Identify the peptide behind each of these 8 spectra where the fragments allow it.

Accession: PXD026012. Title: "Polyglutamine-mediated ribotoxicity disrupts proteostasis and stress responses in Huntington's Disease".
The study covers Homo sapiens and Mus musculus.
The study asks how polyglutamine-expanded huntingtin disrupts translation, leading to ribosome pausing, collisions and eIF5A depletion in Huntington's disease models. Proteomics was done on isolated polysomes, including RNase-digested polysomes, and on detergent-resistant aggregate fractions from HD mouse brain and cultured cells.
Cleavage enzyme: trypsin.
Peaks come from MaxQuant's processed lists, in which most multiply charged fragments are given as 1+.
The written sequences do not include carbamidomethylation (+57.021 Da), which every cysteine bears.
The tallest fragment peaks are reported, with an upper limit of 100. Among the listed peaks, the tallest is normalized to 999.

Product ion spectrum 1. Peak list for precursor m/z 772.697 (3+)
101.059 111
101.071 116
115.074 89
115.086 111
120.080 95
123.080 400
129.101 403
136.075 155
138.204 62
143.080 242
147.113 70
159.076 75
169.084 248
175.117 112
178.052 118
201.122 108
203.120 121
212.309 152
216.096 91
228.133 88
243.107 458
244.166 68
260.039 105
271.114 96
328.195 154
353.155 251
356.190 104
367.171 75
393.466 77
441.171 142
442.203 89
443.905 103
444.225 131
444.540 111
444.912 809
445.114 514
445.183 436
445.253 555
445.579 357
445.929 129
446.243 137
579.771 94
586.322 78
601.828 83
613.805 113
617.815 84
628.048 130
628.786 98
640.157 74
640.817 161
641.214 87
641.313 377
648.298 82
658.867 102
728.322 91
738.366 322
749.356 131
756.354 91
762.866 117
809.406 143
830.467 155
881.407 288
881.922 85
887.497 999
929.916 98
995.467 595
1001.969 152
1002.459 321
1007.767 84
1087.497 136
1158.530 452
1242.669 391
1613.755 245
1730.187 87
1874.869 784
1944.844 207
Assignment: AAGNQNFRNGQYGEASALYER (fairly confident)
Calculated mass: 2315.0679 Da
Matched intensity: 28%
Organism: Mus musculus
Observed mass: 2315.069 Da
Peak annotations: 101.071 = immonium Q; 115.086 = a2; 120.080 = immonium F; 136.075 = immonium Y; 143.080 = b2; 175.117 = y1; 243.107 = internal AGN; 442.203 = b5; 579.771 = b11²⁺; 738.366 = y6; 809.406 = y7; 995.467 = y9; 1001.969 = y17²⁺; 1087.497 = y19²⁺; 1158.530 = b11; 1613.755 = y14; 1874.869 = y16

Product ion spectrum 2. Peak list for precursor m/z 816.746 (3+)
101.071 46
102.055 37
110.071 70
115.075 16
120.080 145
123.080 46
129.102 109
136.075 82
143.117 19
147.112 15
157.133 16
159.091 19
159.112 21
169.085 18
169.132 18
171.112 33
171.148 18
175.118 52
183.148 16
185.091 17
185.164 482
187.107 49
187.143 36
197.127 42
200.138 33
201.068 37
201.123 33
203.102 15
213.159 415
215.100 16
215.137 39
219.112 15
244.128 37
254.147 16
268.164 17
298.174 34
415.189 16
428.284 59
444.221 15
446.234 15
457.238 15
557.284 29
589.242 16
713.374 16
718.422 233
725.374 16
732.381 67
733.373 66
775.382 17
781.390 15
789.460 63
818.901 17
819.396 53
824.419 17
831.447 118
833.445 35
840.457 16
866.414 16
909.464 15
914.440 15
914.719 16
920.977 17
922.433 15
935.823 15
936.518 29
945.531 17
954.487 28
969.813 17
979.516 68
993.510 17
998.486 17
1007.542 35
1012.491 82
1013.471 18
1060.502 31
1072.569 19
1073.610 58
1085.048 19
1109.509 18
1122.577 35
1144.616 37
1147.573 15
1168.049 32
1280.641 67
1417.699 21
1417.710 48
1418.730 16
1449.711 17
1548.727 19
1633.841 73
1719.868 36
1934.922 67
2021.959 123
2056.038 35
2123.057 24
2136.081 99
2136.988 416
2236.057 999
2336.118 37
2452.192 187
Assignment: IVVDSSEAVMHSADAFAPVAYLR (confident)
Calculated mass: 2447.2155 Da
Matched intensity: 62%
Organism: Mus musculus
Observed mass: 2447.216 Da
Peak annotations: 102.055 = immonium E; 110.071 = immonium H; 120.080 = immonium F; 136.075 = immonium Y; 143.117 = internal AV-CO; 169.132 = internal PV-CO; 171.112 = internal AV; 175.118 = y1; 185.164 = a2; 187.107 = internal VD-CO; 197.127 = internal PV; 213.159 = b2; 215.100 = internal VD; 219.112 = internal AF; 268.164 = internal APV; 718.422 = y6; 789.460 = y7; 824.419 = y15²⁺; 914.440 = b18²⁺; 936.518 = y8; 1007.542 = y9; 1013.471 = b10-H2O; 1060.502 = y20-NH3²⁺; 1109.509 = y21-H2O²⁺; 1122.577 = y10; 1168.049 = y22²⁺; 1280.641 = y12; 1417.710 = y13; 1548.727 = y14; 1934.922 = y18; 2021.959 = y19; 2136.988 = y20; 2236.057 = y21

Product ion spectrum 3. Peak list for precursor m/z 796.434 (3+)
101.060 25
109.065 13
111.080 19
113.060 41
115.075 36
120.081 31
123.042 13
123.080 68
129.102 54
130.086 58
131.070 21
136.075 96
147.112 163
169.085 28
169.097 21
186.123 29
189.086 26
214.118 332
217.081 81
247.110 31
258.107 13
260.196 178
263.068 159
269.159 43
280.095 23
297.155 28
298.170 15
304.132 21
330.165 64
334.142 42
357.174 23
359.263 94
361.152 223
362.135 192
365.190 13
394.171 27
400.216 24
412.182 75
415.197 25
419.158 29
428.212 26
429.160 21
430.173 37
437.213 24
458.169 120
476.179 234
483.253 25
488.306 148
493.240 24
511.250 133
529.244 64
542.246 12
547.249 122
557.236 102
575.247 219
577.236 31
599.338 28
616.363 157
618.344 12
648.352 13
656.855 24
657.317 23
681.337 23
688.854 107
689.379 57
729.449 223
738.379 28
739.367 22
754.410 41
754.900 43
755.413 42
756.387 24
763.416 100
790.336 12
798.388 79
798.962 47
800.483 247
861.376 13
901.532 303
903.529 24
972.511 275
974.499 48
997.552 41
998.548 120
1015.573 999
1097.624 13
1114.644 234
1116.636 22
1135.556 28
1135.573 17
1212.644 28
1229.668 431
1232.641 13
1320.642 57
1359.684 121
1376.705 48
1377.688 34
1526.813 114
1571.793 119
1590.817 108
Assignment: SELLSPLLTLGQYPWAASLAEK (fairly confident)
Calculated mass: 2386.2784 Da
Matched intensity: 11%
Organism: Mus musculus
Observed mass: 2386.280 Da
Peak annotations: 129.102 = y1-H2O; 130.086 = y1-NH3; 136.075 = immonium Y; 147.112 = y1; 189.086 = a2; 217.081 = b2; 330.165 = b3; 618.344 = y6; 689.379 = y7; 972.511 = y9; 1135.573 = y10; 1320.642 = y12

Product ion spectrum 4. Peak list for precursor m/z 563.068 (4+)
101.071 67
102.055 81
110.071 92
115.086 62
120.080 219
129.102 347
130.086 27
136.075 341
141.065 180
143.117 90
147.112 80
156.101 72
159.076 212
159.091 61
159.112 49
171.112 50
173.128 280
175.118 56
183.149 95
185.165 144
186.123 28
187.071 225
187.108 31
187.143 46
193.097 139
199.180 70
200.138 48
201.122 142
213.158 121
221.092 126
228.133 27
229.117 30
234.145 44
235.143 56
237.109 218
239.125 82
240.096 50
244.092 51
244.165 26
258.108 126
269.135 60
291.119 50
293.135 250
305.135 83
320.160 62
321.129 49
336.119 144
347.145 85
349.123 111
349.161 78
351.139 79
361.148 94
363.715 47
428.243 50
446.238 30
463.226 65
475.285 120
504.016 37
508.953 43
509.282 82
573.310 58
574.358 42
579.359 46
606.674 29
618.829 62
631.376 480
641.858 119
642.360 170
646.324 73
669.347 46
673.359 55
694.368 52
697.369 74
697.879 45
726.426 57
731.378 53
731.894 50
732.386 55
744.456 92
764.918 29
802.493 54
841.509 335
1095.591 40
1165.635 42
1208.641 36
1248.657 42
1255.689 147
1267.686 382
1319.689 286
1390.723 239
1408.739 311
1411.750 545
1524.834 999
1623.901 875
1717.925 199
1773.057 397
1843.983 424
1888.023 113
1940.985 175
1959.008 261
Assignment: TVNHEKLSVDLTAPLGVLQSK (confident)
Calculated mass: 2248.2427 Da
Matched intensity: 25%
Organism: Mus musculus
Observed mass: 2248.243 Da
Peak annotations: 101.071 = immonium Q; 102.055 = immonium E; 110.071 = immonium H; 129.102 = y1-H2O; 130.086 = y1-NH3; 147.112 = y1; 173.128 = a2; 201.122 = b2; 234.145 = y2; 446.238 = b8-H2O²⁺; 475.285 = y4; 574.358 = y5; 618.829 = b11²⁺; 631.376 = y6; 669.347 = b12²⁺; 744.456 = y7; 841.509 = y8; 1319.689 = b12-H2O; 1390.723 = b13-H2O; 1408.739 = b13; 1888.023 = b18

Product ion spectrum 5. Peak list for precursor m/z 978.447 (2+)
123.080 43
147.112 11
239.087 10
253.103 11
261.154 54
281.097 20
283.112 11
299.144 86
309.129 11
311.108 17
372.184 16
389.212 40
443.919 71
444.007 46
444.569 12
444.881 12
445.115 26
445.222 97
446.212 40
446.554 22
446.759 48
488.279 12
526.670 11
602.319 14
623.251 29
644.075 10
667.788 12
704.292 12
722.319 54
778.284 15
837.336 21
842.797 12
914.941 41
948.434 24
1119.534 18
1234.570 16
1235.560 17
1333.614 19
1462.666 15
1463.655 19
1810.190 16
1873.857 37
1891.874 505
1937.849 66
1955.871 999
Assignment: M[Oxidation]SMKEVDEQM[Oxidation]LNVQNK (tentative); or MSM[Oxidation]KEVDEQM[Oxidation]LNVQNK (tentative)
The fragments leave the site open.
Observed mass: 1954.879 Da
Peak annotations (top candidate): 147.112 = y1; 261.154 = y2; 372.184 = y3-NH3; 389.212 = y3; 488.279 = y4; 602.319 = y5; 623.251 = b5; 704.292 = b6-H2O; 722.319 = b6; 837.336 = b7; 1119.534 = y9; 1234.570 = y10; 1333.614 = y11; 1462.666 = y12; 1955.871 = precursor

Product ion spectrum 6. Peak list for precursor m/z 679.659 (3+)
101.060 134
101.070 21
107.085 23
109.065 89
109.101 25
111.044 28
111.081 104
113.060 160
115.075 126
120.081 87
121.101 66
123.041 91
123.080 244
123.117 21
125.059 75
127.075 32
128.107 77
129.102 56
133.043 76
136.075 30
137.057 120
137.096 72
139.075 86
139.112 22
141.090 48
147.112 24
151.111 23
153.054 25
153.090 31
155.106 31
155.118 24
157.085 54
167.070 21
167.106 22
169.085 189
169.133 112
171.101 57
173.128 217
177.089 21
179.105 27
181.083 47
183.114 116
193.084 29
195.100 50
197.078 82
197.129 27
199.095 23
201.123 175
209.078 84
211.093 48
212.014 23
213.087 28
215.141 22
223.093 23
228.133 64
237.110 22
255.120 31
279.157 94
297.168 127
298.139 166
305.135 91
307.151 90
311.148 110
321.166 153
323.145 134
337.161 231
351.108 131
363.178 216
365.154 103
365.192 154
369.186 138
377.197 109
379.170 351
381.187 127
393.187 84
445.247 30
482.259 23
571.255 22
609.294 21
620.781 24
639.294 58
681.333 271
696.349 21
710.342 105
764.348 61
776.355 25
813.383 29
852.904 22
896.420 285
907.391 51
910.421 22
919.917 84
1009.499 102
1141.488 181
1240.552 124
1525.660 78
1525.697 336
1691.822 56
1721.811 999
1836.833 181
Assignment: VTDPVGDIVSFMHSFEEK (confident)
Calculated mass: 2035.9561 Da
Matched intensity: 32%
Observed mass: 2035.955 Da
Peak annotations: 120.081 = immonium F; 129.102 = y1-H2O; 147.112 = y1; 173.128 = a2; 183.114 = b2-H2O; 201.123 = b2; 298.139 = b3-H2O; 311.148 = y5-H2O²⁺; 482.259 = internal PVGDI; 571.255 = y9²⁺; 620.781 = y10²⁺; 639.294 = y5; 776.355 = y6; 852.904 = y15-NH3²⁺; 907.391 = y7; 910.421 = y16-NH3²⁺; 1141.488 = y9; 1240.552 = y10; 1525.697 = y13; 1721.811 = y15; 1836.833 = y16

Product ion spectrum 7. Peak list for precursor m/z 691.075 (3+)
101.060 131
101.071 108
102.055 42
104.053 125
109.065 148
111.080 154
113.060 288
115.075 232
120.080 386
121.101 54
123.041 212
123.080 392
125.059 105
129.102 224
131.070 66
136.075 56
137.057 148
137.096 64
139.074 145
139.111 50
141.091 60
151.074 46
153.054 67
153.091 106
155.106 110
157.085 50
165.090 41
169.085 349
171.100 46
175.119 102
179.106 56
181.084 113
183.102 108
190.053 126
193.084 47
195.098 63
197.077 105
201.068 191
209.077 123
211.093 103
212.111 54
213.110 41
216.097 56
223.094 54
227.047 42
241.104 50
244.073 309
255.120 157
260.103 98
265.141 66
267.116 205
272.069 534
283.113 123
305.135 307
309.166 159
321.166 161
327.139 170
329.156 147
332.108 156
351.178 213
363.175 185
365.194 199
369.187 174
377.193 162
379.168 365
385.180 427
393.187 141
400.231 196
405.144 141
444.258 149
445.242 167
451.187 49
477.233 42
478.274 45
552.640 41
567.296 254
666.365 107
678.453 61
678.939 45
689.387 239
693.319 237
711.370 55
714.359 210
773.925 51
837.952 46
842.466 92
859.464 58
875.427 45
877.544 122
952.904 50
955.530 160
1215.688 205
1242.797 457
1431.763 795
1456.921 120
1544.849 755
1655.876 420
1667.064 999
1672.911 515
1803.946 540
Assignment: [Acetyl]-M[Oxidation]QSPLTIPVPVPVLRLPR (fairly confident)
Calculated mass: 2070.2024 Da
Matched intensity: 14%
Organism: Mus musculus
Observed mass: 2070.203 Da
Peak annotations: 101.071 = immonium Q; 104.053 = immonium M; 175.119 = y1; 190.053 = b1; 405.144 = b3; 678.453 = y12²⁺; 877.544 = y16²⁺; 1242.797 = y11; 1456.921 = y13; 1667.064 = y15

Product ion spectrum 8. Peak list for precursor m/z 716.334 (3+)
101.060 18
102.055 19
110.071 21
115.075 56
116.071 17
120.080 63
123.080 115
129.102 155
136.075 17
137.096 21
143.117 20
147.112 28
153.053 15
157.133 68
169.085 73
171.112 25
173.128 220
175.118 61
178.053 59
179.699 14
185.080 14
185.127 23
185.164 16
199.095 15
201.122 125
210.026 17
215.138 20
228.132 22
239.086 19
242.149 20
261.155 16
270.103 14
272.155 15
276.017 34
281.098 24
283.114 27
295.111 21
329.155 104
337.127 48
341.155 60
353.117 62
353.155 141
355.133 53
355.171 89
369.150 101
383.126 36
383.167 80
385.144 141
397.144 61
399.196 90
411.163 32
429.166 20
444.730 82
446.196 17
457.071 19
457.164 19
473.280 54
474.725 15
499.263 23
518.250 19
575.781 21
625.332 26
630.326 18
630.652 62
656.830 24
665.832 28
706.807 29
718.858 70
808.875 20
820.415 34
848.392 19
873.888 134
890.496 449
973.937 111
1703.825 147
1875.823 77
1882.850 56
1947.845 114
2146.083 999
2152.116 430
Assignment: SLAEMESSHQQVM[Oxidation]EQLQR (fairly confident)
Calculated mass: 2145.9783 Da
Matched intensity: 15%
Organism: Mus musculus
Observed mass: 2145.980 Da
Peak annotations: 102.055 = immonium E; 110.071 = immonium H; 173.128 = a2; 175.118 = y1; 201.122 = b2; 272.155 = b3; 656.830 = y10²⁺; 873.888 = y14²⁺; 973.937 = y16²⁺; 1875.823 = y15; 1882.850 = y16-CH4SO